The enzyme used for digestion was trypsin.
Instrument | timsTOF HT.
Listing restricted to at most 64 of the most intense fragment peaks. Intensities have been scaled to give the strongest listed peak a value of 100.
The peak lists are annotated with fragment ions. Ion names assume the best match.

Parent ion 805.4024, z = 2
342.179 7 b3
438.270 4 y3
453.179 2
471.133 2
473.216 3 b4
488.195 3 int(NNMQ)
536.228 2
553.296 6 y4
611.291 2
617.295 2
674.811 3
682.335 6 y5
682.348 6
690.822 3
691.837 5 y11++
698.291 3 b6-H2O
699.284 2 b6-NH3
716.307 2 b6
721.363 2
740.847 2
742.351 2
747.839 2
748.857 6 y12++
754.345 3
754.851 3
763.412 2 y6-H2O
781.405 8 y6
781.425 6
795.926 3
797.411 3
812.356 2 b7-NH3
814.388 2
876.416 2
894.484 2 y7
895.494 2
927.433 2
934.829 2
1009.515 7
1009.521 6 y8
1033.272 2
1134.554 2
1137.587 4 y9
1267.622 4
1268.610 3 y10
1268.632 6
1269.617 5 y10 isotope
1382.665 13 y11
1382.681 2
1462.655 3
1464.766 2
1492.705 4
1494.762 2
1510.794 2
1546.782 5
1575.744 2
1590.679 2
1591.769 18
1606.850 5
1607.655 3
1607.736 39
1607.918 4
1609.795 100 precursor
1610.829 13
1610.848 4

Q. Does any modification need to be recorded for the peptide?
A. Modifications to report: none.

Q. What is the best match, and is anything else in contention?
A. LNNMQDLVEDYKK
How sure: very strong